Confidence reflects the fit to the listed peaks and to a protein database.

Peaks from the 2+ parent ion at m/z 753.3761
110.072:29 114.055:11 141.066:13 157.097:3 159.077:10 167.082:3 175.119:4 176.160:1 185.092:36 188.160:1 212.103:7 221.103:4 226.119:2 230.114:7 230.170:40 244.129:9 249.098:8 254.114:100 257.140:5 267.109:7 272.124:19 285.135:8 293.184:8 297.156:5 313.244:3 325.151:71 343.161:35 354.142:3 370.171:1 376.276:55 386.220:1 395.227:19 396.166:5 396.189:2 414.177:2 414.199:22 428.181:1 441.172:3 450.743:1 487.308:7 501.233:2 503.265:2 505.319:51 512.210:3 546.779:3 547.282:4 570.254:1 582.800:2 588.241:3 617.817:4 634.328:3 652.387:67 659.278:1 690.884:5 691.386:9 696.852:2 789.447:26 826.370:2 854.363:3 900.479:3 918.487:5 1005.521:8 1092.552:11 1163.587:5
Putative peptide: [+42.0106]-AASAASSEHFEK[+229.1629] - 99%
Formula: C62[13C]4H101N16[15N]O23
Calculated monoisotopic mass: 1504.7361 Da
Bond coverage: 11 of 11
From protein: Vesicle transport through interaction with t-SNAREs homolog 1B (Vti1b, O88384)
Labelled peaks:
110.072 29 imm(H)
114.055 11 b1
141.066 13 internal AS-H2O
157.097 3 a2
159.077 10 internal AS
167.082 3 b2-H2O
175.119 4 unknown
176.160 1 unknown
185.092 36 b2
188.160 1 unknown
212.103 7 internal ASA-H2O
221.103 4 unknown
226.119 2 unknown
230.114 7 internal ASA
230.170 40 tag ion
244.129 9 a3
249.098 8 internal EH-H2O
254.114 100 b3-H2O
257.140 5 internal HF-CO
267.109 7 internal EH
272.124 19 b3
285.135 8 internal HF
293.184 8 unknown
297.156 5 unknown
313.244 3 unknown
325.151 71 b4-H2O
343.161 35 b4
354.142 3 internal SEH
370.171 1 unknown
376.276 55 y1
386.220 1 unknown
395.227 19 unknown
396.166 5 internal EHF-H2O
396.189 2 b5-H2O
414.177 2 internal EHF
414.199 22 b5
428.181 1 unknown
441.172 3 internal SSEH
450.743 1 unknown
487.308 7 y2-H2O
501.233 2 b6
503.265 2 y6^2
505.319 51 y2
512.210 3 unknown
546.779 3 y7^2
547.282 4 y7^2 iso1
570.254 1 b7-H2O
582.800 2 unknown
588.241 3 unknown
617.817 4 y9^2
634.328 3 unknown
652.387 67 y3
659.278 1 unknown
690.884 5 unknown
691.386 9 unknown
696.852 2 y11^2
789.447 26 y4
826.370 2 a9
854.363 3 b9
900.479 3 y5-H2O
918.487 5 y5
1005.521 8 y6
1092.552 11 y7
1163.587 5 y8

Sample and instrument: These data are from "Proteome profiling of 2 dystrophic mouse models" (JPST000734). The analysed material came from Mus musculus. Recorded for this sample: strain: C57BL/6 background; material: tibialis anterior muscle; health: mixed: healthy and Duchenne muscular dystrophy models; multiplexed genotypes: wild type, mdx, mdx52 (3 mice each); fraction: IEF fraction 47. Protease for the digest: trypsin. The peptide ions were fragmented by HCD; the mass spectrometer was Q Exactive.